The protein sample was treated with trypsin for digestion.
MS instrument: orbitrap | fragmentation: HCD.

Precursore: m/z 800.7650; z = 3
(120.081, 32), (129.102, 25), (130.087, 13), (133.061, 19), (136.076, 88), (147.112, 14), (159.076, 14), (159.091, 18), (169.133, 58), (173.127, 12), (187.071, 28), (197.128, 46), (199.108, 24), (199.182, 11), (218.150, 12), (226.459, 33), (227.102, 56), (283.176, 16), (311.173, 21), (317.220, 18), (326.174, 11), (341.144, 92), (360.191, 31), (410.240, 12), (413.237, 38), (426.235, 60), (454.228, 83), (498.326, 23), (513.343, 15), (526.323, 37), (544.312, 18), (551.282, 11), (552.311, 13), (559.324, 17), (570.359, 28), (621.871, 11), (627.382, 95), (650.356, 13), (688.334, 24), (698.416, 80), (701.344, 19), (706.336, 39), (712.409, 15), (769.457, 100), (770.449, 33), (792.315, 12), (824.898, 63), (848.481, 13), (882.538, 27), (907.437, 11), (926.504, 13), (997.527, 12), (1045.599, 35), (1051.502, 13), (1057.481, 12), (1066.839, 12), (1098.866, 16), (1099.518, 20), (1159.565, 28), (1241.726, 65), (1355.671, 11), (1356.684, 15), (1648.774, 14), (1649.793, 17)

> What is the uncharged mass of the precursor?
2399.273 Da = 3 × (m/z − 1.00728).

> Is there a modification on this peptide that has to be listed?
The answer is no.

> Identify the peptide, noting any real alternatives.
GASIYDVPEGGIPVYIAAGGPVVAK, probability 0.99

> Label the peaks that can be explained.
769.457 y9 | 627.382 y7 | 341.144 PEGG internal | 136.076 immonium Y | 454.228 PEGGI internal | 698.416 y8 | 1241.726 y13 | 706.336 b7 | 1045.599 y11 | 360.191 PVY internal | 1159.565 b12 | 570.359 y6 | 882.538 y10 | 129.102 y1-H2O | 688.334 b7-H2O | 311.173 b4-H2O | 544.312 PVYIA internal | 317.220 y3 | 513.343 y5 | 1356.684 b14 isotope | 147.112 y1 | 130.087 y1-NH3 | 218.150 y2 | 1355.671 b14 | 551.282 PEGGIP internal

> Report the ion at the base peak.
What appears at m/z 769.457 is y9, namely the last 9 residues (AAGGPVVAK), charge 1+.